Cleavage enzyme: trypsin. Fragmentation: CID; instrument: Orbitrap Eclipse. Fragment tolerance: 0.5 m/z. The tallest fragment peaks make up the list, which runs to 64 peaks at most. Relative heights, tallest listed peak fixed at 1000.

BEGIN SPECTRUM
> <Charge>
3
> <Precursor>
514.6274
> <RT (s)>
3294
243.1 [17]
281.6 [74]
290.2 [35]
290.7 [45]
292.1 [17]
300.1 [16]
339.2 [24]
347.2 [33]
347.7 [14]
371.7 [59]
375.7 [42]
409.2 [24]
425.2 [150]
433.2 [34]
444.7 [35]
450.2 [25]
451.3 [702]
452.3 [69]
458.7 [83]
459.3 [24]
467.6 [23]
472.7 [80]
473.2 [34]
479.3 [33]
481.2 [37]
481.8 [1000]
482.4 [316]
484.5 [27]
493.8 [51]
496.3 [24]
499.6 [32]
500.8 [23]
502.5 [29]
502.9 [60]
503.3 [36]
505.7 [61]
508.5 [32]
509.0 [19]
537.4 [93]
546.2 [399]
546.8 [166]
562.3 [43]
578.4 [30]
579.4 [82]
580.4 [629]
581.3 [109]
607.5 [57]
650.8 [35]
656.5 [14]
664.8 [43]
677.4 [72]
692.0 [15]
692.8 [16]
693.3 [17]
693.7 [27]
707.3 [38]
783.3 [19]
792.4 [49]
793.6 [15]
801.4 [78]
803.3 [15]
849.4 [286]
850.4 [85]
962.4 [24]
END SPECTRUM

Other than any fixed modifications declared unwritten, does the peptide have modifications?
Yes, modified as follows: a TMTpro tag on the N-terminus and a TMTpro tag on K9.

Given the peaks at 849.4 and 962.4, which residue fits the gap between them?
The separation is 113.0, consistent with leucine or isoleucine (L/I) at residue mass 113.1.

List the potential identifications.
(tmtpro)-ASDVDGLEK(tmtpro)
Reliability: 99%
Lower-ranked matches: none found

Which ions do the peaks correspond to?
290.7 is y2++, 339.2 is b4++, 347.2 is y3++, 375.7 is y4++, 425.2 is b6++, 451.3 is y1, 452.3 is y1 M+1, 472.7 is b7-H2O++, 481.8 is b7++, 537.4 is b8-H2O++, 546.2 is b8++, 562.3 is y2-H2O, 578.4 is b3, 580.4 is y2, 581.3 is y2 M+1, 677.4 is b4, 792.4 is b5, 793.6 is b5 M+1, 849.4 is b6, 850.4 is b6 M+1, 962.4 is b7

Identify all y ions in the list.
y1, y2, y3 and y4.